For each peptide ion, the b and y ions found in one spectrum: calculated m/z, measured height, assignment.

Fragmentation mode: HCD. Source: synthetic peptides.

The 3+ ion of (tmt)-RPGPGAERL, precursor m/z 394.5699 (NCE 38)
[132.10,7] y1
[193.64,22] b1^2+
[270.68,9] b3^2+
[288.20,20] y2
[321.68,26] y6^2+
[347.71,22] b5^2+
[383.23,33] b6^2+
[386.27,9] b1
[398.72,7] y8^2+
[417.25,9] y3
[447.75,50] b7^2+
[488.28,24] y4
[545.30,100] y5
[642.36,41] y6
[699.38,26] y7
[796.43,26] y8

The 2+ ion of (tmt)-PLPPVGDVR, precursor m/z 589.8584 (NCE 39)
[175.12,18] y1
[274.19,100] y2
[327.22,3] b1
[440.31,40] b2
[642.36,2] y6
[733.48,2] b5
[739.41,15] y7
[852.49,2] y8
[905.53,13] b7

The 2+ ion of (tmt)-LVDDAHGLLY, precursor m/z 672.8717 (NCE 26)
[295.17,2] y2
[440.74,11] b6^2+
[469.25,60] b7^2+
[525.79,76] b8^2+
[557.35,3] b3
[582.33,61] b9^2+
[602.33,2] y5
[672.38,27] b4
[673.37,100] y6
[743.41,10] b5
[880.47,7] b6
[937.49,2] b7
[1050.58,1] b8

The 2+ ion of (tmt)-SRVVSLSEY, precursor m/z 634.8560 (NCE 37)
[182.08,98] y1
[311.12,8] y2
[317.20,6] b1
[336.22,14] b4^2+
[379.74,72] b5^2+
[398.16,5] y3
[436.28,45] b6^2+
[473.30,20] b2
[479.80,88] b7^2+
[544.32,100] b8^2+
[572.37,9] b3
[671.44,12] b4
[758.47,45] b5
[871.56,37] b6
[952.51,8] y8
[958.59,35] b7
[1087.63,23] b8

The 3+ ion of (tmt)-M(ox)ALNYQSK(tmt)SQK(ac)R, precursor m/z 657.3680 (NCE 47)
[175.12,100] y1
[345.22,20] y2
[377.21,18] b1
[448.24,20] b2
[459.29,13] y5^2+
[473.28,17] y3
[502.81,9] y6^2+
[560.32,28] y4
[561.33,14] b3
[566.84,6] y7^2+
[648.37,11] y8^2+
[675.37,17] b4
[705.39,10] y9^2+
[705.89,10] b8^2+
[761.93,9] y10^2+
[797.45,26] y11^2+
[917.57,6] y5
[1004.60,18] y6
[1132.66,10] y7
[1295.73,7] y8
[1409.77,6] y9
[1593.89,15] y11

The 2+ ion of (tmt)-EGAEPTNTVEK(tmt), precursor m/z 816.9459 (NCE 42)
[359.21,50] b1
[376.28,69] y1
[416.23,46] b2
[487.27,75] b3
[505.32,47] y2
[604.39,22] y3
[616.31,100] b4
[705.43,17] y4
[713.37,8] b5
[814.41,8] b6
[819.48,11] y5
[920.53,6] y6
[928.46,15] b7
[1017.58,29] y7
[1029.51,10] b8
[1128.57,4] b9
[1146.62,2] y8
[1217.66,2] y9
[1257.62,4] b10
[1274.68,4] y10

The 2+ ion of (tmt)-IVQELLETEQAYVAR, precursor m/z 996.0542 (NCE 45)
[175.12,56] y1
[246.16,10] y2
[343.25,100] b1
[345.22,8] y3
[442.32,49] b2
[508.29,9] y4
[570.38,40] b3
[579.32,9] y5
[699.42,75] b4
[707.38,17] y6
[812.51,48] b5
[836.43,6] y7
[925.59,16] b6
[937.47,13] y8
[1054.63,10] b7
[1066.52,4] y9
[1155.68,3] b8
[1179.60,4] y10
[1284.72,1] b9
[1292.68,5] y11
[1421.73,2] y12
[1549.79,2] y13
[1648.85,1] y14